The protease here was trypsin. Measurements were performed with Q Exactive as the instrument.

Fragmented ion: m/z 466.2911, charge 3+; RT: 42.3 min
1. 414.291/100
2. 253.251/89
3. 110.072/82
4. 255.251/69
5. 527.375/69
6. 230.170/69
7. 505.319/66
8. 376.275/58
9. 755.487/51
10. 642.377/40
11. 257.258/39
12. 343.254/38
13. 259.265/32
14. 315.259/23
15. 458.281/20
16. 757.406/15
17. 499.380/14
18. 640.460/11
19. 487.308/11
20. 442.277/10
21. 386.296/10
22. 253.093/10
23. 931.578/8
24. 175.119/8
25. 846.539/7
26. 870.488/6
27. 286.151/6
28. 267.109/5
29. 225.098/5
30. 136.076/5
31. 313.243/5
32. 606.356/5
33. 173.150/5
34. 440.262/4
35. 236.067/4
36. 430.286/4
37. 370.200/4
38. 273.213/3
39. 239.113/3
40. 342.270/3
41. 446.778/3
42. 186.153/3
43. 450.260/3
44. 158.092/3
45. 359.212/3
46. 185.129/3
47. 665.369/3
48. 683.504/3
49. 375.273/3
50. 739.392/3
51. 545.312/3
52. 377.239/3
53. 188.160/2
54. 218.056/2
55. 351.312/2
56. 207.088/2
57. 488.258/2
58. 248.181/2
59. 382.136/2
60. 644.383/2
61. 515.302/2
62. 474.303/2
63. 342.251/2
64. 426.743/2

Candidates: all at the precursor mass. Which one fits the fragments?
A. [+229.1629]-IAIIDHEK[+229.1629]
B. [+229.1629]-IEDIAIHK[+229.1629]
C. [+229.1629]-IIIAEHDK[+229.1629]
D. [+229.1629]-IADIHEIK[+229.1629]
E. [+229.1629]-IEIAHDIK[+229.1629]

[+229.1629]-IAIIDHEK[+229.1629], labeled A.

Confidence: firm
Peak assignments: 110.072 imm(H); 185.129 int AI; 225.098 int DH-CO; 230.170 tag ion; 239.113 int HE-CO; 253.093 int DH; 267.109 int HE; 315.259 a1; 343.254 b1; 370.200 y4-H2O 2+; 376.275 y1; 382.136 int DHE; 386.296 a2; 414.291 b2; 426.743 y5-H2O 2+; 446.778 b6 2+; 487.308 y2-H2O; 499.380 a3; 505.319 y2; 527.375 b3; 640.460 b4; 642.377 y3; 739.392 y4-H2O; 755.487 b5; 757.406 y4; 870.488 y5